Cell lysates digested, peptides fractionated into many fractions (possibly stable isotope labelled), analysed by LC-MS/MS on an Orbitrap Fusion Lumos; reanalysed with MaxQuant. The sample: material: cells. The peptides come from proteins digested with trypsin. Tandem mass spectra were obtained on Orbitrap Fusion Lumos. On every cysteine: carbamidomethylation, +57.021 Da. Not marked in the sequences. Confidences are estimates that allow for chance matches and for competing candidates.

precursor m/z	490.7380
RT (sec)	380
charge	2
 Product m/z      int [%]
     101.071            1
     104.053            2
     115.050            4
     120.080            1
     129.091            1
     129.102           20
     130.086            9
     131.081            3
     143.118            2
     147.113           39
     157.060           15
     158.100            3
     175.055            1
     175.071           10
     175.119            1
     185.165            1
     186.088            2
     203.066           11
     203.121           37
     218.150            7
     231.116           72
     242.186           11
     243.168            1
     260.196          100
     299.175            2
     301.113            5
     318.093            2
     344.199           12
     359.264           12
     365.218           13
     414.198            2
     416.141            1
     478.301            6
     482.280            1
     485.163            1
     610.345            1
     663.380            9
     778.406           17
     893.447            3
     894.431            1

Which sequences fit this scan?
SDDGQIFAK - near certain

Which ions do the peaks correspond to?
147.113 (y1), 218.150 (y2), 365.218 (y3), 478.301 (y4), 663.380 (y6), 778.406 (y7), 203.066 (b2), 318.093 (b3), 129.102 (y1-H2O), 130.086 (y1-NH3), 485.163 (b5-H2O), 175.071 (a2), 301.113 (int(DGQ)), 414.198 (int(DGQI)), 416.141 (int(DDGQ)), 101.071 (imm(Q)), 120.080 (imm(F))